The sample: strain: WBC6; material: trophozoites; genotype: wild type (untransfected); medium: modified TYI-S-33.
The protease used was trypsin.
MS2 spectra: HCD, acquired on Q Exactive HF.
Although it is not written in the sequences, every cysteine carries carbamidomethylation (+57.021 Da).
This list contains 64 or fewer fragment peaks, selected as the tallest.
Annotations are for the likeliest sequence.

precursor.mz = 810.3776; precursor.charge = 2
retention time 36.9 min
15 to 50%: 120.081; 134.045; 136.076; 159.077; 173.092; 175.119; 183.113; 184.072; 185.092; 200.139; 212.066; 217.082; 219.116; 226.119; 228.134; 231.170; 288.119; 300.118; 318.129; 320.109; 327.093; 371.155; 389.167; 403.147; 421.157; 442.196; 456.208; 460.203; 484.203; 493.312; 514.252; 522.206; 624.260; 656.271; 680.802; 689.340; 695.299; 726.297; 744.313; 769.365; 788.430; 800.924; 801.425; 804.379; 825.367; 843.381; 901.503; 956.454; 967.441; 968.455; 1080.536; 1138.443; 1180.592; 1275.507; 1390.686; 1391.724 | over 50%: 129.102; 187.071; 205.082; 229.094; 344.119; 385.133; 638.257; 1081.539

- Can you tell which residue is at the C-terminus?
  Aspartate (D)

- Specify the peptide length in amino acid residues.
  It contains 17 residues.

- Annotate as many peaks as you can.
  y1 +D	134.045
y2 +A	205.082
y3 +D	320.109
y4 +T	421.157
y5 +T	522.206
b3 +ETG	288.119
b4 +D	403.147
b8	744.313
b9 +V	843.381
y2-H2O	187.071
b4-H2O	385.133
b5-H2O	484.203
b8-H2O	726.297
b9-H2O	825.367
b12-H2O	1080.536
int TTD-H2O	300.118
int TTD	318.129
int ATTD	389.167

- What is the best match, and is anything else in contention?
  ETGDVGNAVLAATTDAD - good

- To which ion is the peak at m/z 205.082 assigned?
  m/z 205.082 is assigned as y2, that is, the last 2 residues (AD), charge 1+.

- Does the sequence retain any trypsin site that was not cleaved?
  No missed sites.

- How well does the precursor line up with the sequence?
  The m/z should be 810.3734 in theory, so the error is +5.2 ppm.

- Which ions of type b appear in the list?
  b3, b4, b8 and b9.